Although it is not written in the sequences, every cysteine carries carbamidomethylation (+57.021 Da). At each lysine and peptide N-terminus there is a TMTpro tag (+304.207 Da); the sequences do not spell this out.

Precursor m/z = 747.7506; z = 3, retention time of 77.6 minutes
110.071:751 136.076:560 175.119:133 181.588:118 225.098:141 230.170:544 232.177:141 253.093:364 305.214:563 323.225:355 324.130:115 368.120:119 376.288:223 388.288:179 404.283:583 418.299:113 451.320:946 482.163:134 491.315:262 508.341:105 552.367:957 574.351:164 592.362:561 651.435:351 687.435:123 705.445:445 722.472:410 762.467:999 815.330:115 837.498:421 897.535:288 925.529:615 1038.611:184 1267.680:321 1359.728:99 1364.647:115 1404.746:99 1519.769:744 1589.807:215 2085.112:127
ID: VSTIGYLNDHDAVTK
Confidence in the match: 0.99
Other candidates: none
Chemical formula: C87[13C]14H163N21[15N]4O31 | Monoisotopic mass: 2240.2298 Da | Precursor error: +0.1 ppm | Explained intensity: 83% | Backbone bonds with an ion: 13 of 14 | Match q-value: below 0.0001 | Order taken from the database: N8-D9
Identified fragments: Imm-H 110.071, Imm-Y 136.076, internal DH-CO 225.098, internal DH 253.093, whole tag 305.214, internal HDA 324.130, internal DHD 368.120, a1+ 376.288, b1+ 404.283, y1+ 451.320, internal NDHD 482.163, b2+ 491.315, y2+ 552.367, b3-H2O+ 574.351, b3+ 592.362, y3+ 651.435, b4-H2O+ 687.435, b4+ 705.445, y4+ 722.472, b5+ 762.467, y5+ 837.498, a6+ 897.535, b6+ 925.529, b7+ 1038.611, b9+ 1267.680, b10+ 1404.746, b11+ 1519.769

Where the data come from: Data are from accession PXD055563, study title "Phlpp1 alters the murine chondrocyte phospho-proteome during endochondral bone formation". Sample from Mus musculus. The sample: material: chondrocytes; extract: total protein (unenriched); fraction: 06. The digestion used trypsin. Mass spectrometer: Orbitrap Fusion Lumos.